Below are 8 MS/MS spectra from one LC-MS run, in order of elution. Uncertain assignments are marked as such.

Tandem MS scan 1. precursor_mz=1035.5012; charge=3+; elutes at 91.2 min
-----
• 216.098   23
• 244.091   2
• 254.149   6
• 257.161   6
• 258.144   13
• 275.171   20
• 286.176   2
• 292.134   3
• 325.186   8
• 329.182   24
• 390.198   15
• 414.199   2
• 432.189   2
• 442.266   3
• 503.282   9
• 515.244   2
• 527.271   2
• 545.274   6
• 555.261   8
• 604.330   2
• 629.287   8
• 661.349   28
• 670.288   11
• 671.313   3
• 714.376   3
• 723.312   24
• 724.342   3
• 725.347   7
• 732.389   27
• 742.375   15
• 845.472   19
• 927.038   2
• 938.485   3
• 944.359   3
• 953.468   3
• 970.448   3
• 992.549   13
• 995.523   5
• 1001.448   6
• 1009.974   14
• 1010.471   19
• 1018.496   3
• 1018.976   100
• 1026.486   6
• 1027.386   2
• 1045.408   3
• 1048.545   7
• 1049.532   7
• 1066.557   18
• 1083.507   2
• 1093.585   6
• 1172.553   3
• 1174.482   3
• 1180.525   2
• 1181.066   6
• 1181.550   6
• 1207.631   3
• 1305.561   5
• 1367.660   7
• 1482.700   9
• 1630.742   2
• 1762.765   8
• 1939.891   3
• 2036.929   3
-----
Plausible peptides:
  SQIINDAPVGAPPTC(cam)VDC(cam)NTFLAGTLDQK picked at isotope +2 [0.99]
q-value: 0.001 | Taxon: Giardia intestinalis | Neutral mass: 3103.482 Da (M+2 peak)
Annotated peaks: {"y2": 275.171, "y3": 390.198, "y4": 503.282, "y5": 604.330, "y6": 661.349, "y7": 732.389, "y8": 845.472, "y9": 992.549, "y10": 1093.585, "y11": 1207.631, "y12": 1367.660, "y13": 1482.700, "y17": 1939.891, "y17^2": 970.448, "y18": 2036.929, "y18^2": 1018.976, "y22^2": 1181.066, "b2": 216.098, "b3": 329.182, "b4": 442.266, "b7": 742.375, "b9": 938.485, "b10": 995.523, "b11": 1066.557, "y2-H2O": 257.161, "y2-NH3": 258.144, "y7-H2O": 714.376, "y18-H2O^2": 1009.974, "y22-NH3^2": 1172.553, "b7-NH3": 725.347, "b11-H2O": 1048.545, "b11-NH3": 1049.532, "internal DQ": 244.091, "internal PVG": 254.149, "internal APVG": 325.186, "internal INDA": 414.199, "internal PPTC(cam)V": 555.261, "internal PPTC(cam)VD": 670.288, "y18-H2O^2 iso1": 1010.471}

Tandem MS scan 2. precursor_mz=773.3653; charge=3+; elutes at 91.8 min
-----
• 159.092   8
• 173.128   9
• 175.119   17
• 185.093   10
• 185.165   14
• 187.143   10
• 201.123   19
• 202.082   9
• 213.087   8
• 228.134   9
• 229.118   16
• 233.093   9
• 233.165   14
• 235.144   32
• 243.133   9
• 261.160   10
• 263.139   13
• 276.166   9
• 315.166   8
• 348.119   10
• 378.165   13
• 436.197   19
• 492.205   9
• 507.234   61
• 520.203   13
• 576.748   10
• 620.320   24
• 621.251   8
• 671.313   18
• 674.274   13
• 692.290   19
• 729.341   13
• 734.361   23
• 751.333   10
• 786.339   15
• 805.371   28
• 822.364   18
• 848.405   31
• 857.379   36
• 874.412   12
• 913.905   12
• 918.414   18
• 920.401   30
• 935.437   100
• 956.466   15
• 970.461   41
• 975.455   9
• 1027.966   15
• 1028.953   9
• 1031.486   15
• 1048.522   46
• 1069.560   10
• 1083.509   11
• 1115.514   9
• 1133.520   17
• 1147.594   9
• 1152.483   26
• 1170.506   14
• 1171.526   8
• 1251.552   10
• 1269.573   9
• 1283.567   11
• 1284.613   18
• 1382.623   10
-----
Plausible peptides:
  DPSGYTALDYSVISNNIAC(cam)TR picked at isotope +1 [0.99]
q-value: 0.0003 | Taxon: Giardia intestinalis | Neutral mass: 2317.074 Da (M+1 peak)
Annotated peaks: {"y1": 175.119, "y2": 276.166, "y3": 436.197, "y4": 507.234, "y5": 620.320, "y6": 734.361, "y7": 848.405, "y8": 935.437, "y9": 1048.522, "y10": 1147.594, "b2": 213.087, "b5": 520.203, "b6": 621.251, "b7": 692.290, "b8": 805.371, "b9": 920.401, "b11": 1170.506, "b12": 1269.573, "y8-NH3": 918.414, "y9-NH3": 1031.486, "b7-H2O": 674.274, "b11-H2O": 1152.483, "b12-H2O": 1251.552, "a2": 185.093, "internal IS-CO": 173.128, "internal IS": 201.123, "internal SN": 202.082, "internal NI": 228.134, "internal LD": 229.118, "internal ISN": 315.166}

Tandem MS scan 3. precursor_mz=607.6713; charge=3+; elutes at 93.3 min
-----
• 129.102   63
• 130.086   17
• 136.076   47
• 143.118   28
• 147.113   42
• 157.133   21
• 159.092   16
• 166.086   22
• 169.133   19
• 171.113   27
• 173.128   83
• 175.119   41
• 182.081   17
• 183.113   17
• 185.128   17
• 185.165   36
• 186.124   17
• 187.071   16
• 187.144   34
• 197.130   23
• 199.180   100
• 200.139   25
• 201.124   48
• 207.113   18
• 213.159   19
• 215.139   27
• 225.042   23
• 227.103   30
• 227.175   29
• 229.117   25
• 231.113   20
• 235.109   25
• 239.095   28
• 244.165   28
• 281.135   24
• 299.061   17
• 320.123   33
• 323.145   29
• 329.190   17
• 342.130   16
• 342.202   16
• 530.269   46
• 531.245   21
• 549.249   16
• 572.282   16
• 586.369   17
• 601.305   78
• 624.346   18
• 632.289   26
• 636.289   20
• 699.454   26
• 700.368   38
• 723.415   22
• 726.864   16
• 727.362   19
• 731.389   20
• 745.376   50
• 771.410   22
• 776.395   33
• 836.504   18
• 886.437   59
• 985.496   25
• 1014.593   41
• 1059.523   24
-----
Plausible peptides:
  GKNPVQVLVDAVANSGPR [0.99]
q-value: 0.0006 | Taxon: Giardia intestinalis | Neutral mass: 1819.992 Da | Termini: one end was not made by the enzyme
Annotated peaks: {"y1": 175.119, "y3": 329.190, "y5": 530.269, "y6": 601.305, "y7": 700.368, "y8": 771.410, "y9": 886.437, "y10": 985.496, "b2": 186.124, "b6": 624.346, "b7": 723.415, "b8": 836.504}

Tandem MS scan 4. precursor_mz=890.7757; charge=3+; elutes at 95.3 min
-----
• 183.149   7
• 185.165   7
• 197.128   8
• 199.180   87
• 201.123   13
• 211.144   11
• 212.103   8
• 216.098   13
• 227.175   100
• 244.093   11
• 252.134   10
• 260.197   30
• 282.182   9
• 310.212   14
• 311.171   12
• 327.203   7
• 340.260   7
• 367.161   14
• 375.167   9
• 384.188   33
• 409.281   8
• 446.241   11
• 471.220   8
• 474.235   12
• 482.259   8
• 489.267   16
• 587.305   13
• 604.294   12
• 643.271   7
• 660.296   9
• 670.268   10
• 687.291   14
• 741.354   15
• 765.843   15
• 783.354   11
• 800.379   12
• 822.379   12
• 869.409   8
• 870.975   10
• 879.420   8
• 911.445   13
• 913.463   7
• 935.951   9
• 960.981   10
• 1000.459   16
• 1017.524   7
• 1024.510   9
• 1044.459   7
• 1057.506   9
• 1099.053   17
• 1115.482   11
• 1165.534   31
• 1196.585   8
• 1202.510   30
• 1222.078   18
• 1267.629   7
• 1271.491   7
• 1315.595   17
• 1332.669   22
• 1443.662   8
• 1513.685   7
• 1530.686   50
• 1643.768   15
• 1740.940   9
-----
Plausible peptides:
  ILISENENLISQLSDMQHDGGDLK picked at isotope +1 [0.99]
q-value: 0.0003 | Taxon: Giardia intestinalis | Neutral mass: 2669.305 Da (M+1 peak)
Annotated peaks: {"y2": 260.197, "y5": 489.267, "y6": 604.294, "y7": 741.354, "y8": 869.409, "y9": 1000.459, "y10": 1115.482, "y11": 1202.510, "y12": 1315.595, "y13": 1443.662, "y14": 1530.686, "y14^2": 765.843, "y15": 1643.768, "y17^2": 935.951, "y21^2": 1165.534, "y22^2": 1222.078, "b2": 227.175, "b3": 340.260, "b8": 913.463, "b4-H2O": 409.281, "b18-H2O^2": 1024.510, "a2": 199.180, "internal IS": 201.123, "internal SQ": 216.098, "internal EN": 244.093, "internal NENL": 471.220}

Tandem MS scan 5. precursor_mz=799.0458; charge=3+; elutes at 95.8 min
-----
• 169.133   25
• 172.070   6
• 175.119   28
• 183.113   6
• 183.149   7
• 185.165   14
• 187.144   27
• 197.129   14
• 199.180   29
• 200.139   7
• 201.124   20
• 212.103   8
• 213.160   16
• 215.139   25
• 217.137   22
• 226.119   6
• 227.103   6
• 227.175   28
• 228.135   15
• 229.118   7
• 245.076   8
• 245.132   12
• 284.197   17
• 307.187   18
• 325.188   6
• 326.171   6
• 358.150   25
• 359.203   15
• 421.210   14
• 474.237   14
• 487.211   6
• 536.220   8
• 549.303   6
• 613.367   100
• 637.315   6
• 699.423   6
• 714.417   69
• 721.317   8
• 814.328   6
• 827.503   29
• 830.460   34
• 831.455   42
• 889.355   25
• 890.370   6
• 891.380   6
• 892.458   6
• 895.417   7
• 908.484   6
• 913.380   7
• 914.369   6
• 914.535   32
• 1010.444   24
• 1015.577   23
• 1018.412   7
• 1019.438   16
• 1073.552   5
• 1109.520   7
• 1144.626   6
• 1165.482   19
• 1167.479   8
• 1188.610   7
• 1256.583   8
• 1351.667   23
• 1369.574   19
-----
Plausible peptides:
  NGWN(deam)GSGTGVFGDETSLTPEVIR picked at isotope +1 [0.85]
Taxon: Giardia intestinalis | Neutral mass: 2394.116 Da (M+1 peak)
Annotated peaks: {"y1": 175.119, "y5": 613.367, "y5^2": 307.187, "y6": 714.417, "y7": 827.503, "y8": 914.535, "y9": 1015.577, "y10": 1144.626, "b2": 172.070, "b3": 358.150, "b10-H2O": 913.380, "b10-NH3": 914.369, "internal PEV": 326.171}

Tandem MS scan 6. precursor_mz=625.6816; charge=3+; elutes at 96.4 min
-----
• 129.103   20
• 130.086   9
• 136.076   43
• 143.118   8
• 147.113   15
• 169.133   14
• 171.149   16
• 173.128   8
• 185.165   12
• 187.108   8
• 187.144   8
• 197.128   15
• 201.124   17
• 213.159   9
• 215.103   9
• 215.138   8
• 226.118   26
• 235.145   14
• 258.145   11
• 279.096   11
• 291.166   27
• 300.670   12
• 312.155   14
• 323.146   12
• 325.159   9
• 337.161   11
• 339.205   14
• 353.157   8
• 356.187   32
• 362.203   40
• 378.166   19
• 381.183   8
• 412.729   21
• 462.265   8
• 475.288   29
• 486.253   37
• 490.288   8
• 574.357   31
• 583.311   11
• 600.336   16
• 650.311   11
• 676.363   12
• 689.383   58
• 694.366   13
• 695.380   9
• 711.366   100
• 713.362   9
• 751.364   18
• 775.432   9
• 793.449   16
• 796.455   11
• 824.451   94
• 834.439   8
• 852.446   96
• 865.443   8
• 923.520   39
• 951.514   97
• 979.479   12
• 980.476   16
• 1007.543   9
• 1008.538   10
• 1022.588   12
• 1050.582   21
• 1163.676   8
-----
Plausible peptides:
  KEDLPQLVVYDVLAGSK picked at isotope +1 [0.99]
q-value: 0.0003 | Taxon: Giardia intestinalis | Neutral mass: 1874.023 Da (M+1 peak)
Annotated peaks: {"y1": 147.113, "y3": 291.166, "y4": 362.203, "y5": 475.288, "y6": 574.357, "y7": 689.383, "y8": 852.446, "y9": 951.514, "y10": 1050.582, "y11": 1163.676, "b2": 258.145, "b4": 486.253, "b5": 583.311, "b6": 711.366, "b6^2": 356.187, "b7": 824.451, "b7^2": 412.729, "b8": 923.520, "b8^2": 462.265, "b9": 1022.588, "y1-H2O": 129.103, "y1-NH3": 130.086, "y8-H2O": 834.439, "a7": 796.455, "internal LV-CO": 185.165, "internal DV-CO": 187.108, "internal LV": 213.159, "internal DV": 215.103, "internal PQ": 226.118, "internal YD": 279.096, "internal LPQ": 339.205, "internal VYD": 378.166, "Imm-Y": 136.076}

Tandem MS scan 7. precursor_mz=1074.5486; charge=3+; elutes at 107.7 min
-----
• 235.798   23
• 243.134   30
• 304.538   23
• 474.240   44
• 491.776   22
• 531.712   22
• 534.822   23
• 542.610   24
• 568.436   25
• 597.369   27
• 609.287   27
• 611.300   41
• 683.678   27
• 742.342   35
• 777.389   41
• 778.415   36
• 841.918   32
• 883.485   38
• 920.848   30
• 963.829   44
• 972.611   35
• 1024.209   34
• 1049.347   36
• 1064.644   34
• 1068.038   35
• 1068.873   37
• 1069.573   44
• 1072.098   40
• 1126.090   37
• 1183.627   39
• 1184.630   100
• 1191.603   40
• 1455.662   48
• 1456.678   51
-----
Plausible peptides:
  LKEELDALREEVQVLNEELEVMHGQNR picked at isotope +1 [0.60]
Neutral mass: 3220.624 Da (M+1 peak)
Annotated peaks: {"y4": 474.240, "y5": 611.300, "y6": 742.342, "y12": 1455.662, "b15^2": 883.485, "b19^2": 1126.090, "y12 iso1": 1456.678}

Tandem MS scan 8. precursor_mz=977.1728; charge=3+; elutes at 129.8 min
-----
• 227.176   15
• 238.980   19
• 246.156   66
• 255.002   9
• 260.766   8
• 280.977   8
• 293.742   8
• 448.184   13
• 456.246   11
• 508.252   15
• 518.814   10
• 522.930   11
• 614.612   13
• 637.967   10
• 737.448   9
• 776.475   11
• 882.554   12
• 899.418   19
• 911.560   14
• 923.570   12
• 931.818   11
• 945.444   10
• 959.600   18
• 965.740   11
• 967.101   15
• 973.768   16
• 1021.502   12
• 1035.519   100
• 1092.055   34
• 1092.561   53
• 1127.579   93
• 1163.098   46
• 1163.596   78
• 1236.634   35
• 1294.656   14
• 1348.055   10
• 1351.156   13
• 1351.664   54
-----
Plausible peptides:
  LINDFAAIGYGLLAIRPDDYLDFDAR picked at isotope +2 [0.90]
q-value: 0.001 | Taxon: Giardia intestinalis | Neutral mass: 2928.497 Da (M+2 peak)
Annotated peaks: {"y2": 246.156, "y4": 508.252, "y7": 899.418, "y18^2": 1035.519, "y19^2": 1092.055, "y20^2": 1127.579, "y21^2": 1163.098, "y22^2": 1236.634, "y24^2": 1351.156, "b2": 227.176, "b4": 456.246, "internal NDFA": 448.184, "y19^2 iso1": 1092.561, "y21^2 iso1": 1163.596, "y24^2 iso1": 1351.664}

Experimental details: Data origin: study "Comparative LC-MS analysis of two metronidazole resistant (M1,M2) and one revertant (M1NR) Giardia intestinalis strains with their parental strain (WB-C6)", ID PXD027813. The sample derives from Giardia lamblia ATCC 50803. The sample: material: trophozoite cells; medium: TYI-S-33; strain: WB-C6; genotype: parental, metronidazole sensitive. The digest was prepared with trypsin. Instrument = Q Exactive Plus; fragmentation = HCD.